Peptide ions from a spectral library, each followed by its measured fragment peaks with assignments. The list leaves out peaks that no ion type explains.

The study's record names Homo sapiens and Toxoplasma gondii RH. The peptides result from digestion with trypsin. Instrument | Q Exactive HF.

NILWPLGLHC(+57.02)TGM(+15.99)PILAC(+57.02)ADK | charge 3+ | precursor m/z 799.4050
peak 110.0720 I=21 = Imm-H
peak 129.1027 I=28 = y1-18
peak 147.1134 I=20 = y1
peak 159.0921 I=24 = Imm-W
peak 200.1400 I=234 = a2
peak 228.1349 I=166 = b2
peak 268.1652 I=35 = internal PLG
peak 333.1774 I=30 = y3
peak 341.2199 I=174 = b3
peak 347.1008 I=24 = internal C(+57.02)AD
peak 381.2504 I=27 = internal PLGL
peak 493.2089 I=176 = y4
peak 518.3098 I=63 = internal PLGLH
peak 527.2976 I=35 = b4
peak 564.2447 I=255 = y5
peak 677.3307 I=335 = y6
peak 887.4667 I=549 = y8
peak 903.4589 I=999 = y17-64^2
peak 935.4566 I=655 = y17^2
peak 1091.5219 I=112 = y10
peak 1128.5699 I=321 = y11-64
peak 1288.6010 I=443 = y12-64
Confidence: 0.99

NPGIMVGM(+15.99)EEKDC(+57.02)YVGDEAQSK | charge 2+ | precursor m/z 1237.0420
peak 195.0771 I=14 = b2-17
peak 212.1035 I=87 = b2
peak 234.1454 I=43 = y2
peak 252.0982 I=29 = b3-17
peak 268.1662 I=42 = internal PGI
peak 269.1250 I=125 = b3
peak 344.1941 I=40 = y3-18
peak 345.1778 I=44 = y3-17
peak 354.2141 I=71 = a4
peak 362.2039 I=64 = y3
peak 365.1823 I=86 = b4-17
peak 373.1375 I=16 = internal GDEA
peak 382.2092 I=131 = b4
peak 399.2061 I=71 = internal PGIM
peak 433.2415 I=138 = y4
peak 485.2542 I=27 = a5
peak 496.2243 I=147 = b5-17
peak 513.2502 I=176 = b5
peak 562.2852 I=239 = y5
peak 584.3249 I=42 = a6
peak 595.2935 I=130 = b6-17
peak 612.3204 I=112 = b6
peak 652.3138 I=34 = b7-17
peak 659.2977 I=29 = b12^2
peak 669.3381 I=46 = b7
peak 677.3097 I=83 = y6
peak 716.3170 I=48 = y7-18
peak 734.3327 I=639 = y7
peak 816.3754 I=50 = b8
peak 833.4008 I=212 = y8
peak 899.3796 I=142 = y16-64^2
peak 931.3900 I=89 = y16^2
peak 980.9133 I=105 = y17^2
peak 996.4641 I=194 = y9
peak 1014.4368 I=149 = y18-64^2
peak 1046.4353 I=180 = y18^2
peak 1070.9777 I=131 = y19-64^2
peak 1074.4711 I=49 = b10
peak 1099.4901 I=141 = y20-64^2
peak 1102.9869 I=98 = y19^2
peak 1131.4951 I=178 = y20^2
peak 1148.0193 I=591 = y21-64^2
peak 1156.4948 I=501 = y10
peak 1180.0168 I=450 = y21^2
peak 1205.0393 I=517 = p-64^2
peak 1228.0303 I=267 = p-18^2
peak 1271.5221 I=529 = y11
peak 1399.6176 I=354 = y12
peak 1528.6625 I=383 = y13
peak 1657.6984 I=292 = y14
peak 1797.7654 I=999 = y16-64
peak 1861.7471 I=500 = y16
Confidence: 0.99

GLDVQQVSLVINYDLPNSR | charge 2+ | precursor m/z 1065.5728
peak 175.1196 I=15 = y1
peak 257.1261 I=12 = internal QQ
peak 262.1514 I=10 = y2
peak 286.1407 I=40 = b3
peak 343.1602 I=13 = internal DVQ
peak 356.1948 I=16 = internal VQQ
peak 385.2094 I=24 = b4
peak 456.2212 I=17 = y4-17
peak 471.2211 I=19 = internal DVQQ
peak 473.2476 I=102 = y4
peak 496.2415 I=15 = b5-17
peak 513.2704 I=18 = b5
peak 568.3177 I=12 = y5-18
peak 586.3327 I=232 = y5
peak 641.3243 I=20 = b6
peak 701.3613 I=68 = y6
peak 740.3960 I=22 = b7
peak 864.4222 I=63 = y7
peak 978.4677 I=250 = y8
peak 1091.5498 I=446 = y9
peak 1190.6202 I=388 = y10
peak 1303.6990 I=175 = y11
peak 1390.7372 I=999 = y12
Confidence: 0.90

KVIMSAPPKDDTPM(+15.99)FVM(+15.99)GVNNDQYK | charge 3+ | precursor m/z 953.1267
peak 129.1027 I=54 = y1-18
peak 245.0966 I=21 = internal PM(+15.99)
peak 310.1760 I=28 = y2
peak 341.2560 I=52 = b3
peak 392.1644 I=22 = internal PM(+15.99)F
peak 403.2032 I=17 = internal IMSA
peak 421.2108 I=43 = y3-17
peak 438.2369 I=70 = y3
peak 472.2989 I=30 = b4
peak 553.2648 I=152 = y4
peak 557.2546 I=14 = internal PKDDT
peak 559.3279 I=33 = b5
peak 602.3714 I=68 = a6
peak 612.3606 I=41 = b6-18
peak 630.3667 I=230 = b6
peak 654.3109 I=195 = internal PPKDDT
peak 667.3081 I=83 = y5
peak 739.3354 I=34 = y12^2
peak 755.8528 I=165 = y13-64^2
peak 764.3331 I=61 = y6-17
peak 781.3492 I=317 = y6
peak 787.8549 I=166 = y13^2
peak 880.4170 I=117 = y7
peak 937.4388 I=697 = y8
peak 1020.4768 I=622 = y9-64
peak 1082.5054 I=999 = y19-64^2
peak 1084.4739 I=610 = y9
peak 1114.5144 I=517 = y19^2
peak 1144.5410 I=107 = b21-17^2
peak 1183.5560 I=352 = y10
peak 1266.6146 I=244 = y11-64
peak 1283.6624 I=499 = b12
peak 1330.6194 I=191 = y11
peak 1510.7042 I=315 = y13-64
Confidence: 0.99

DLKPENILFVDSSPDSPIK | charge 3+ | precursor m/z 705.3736
peak 120.0813 I=82 = Imm-F
peak 129.1026 I=40 = y1-18
peak 147.1132 I=22 = y1
peak 201.1239 I=27 = a2
peak 211.1452 I=12 = internal PI
peak 219.1497 I=26 = internal FV-28
peak 228.1352 I=15 = internal NI
peak 233.1658 I=12 = internal LF-28
peak 247.1443 I=16 = internal FV
peak 260.1969 I=13 = y2
peak 261.1599 I=18 = internal LF
peak 300.1208 I=21 = internal SPD
peak 328.6845 I=20 = y6^2
peak 341.1465 I=70 = internal PEN
peak 349.1790 I=13 = b6^2
peak 357.2506 I=112 = y3
peak 405.7216 I=20 = b7^2
peak 444.2829 I=203 = y4
peak 454.2305 I=90 = internal PENI
peak 462.2622 I=27 = b8^2
peak 469.2411 I=24 = internal KPEN
peak 510.2556 I=33 = internal PDSPI
peak 559.3116 I=23 = y5
peak 567.3166 I=53 = internal PENIL
peak 638.3550 I=33 = y6-18
peak 656.3621 I=521 = y6
peak 680.3279 I=105 = b6-17
peak 697.3510 I=474 = b6
peak 714.3820 I=46 = internal PENILF
peak 743.3968 I=212 = y7
peak 782.4399 I=72 = a7
peak 810.4365 I=843 = b7
peak 830.4286 I=494 = y8
peak 923.5212 I=490 = b8
peak 927.4403 I=148 = y9-18
peak 945.4548 I=999 = y9
peak 1044.5248 I=624 = y10
peak 1070.5867 I=256 = b9
peak 1191.5958 I=646 = y11
Confidence: 0.99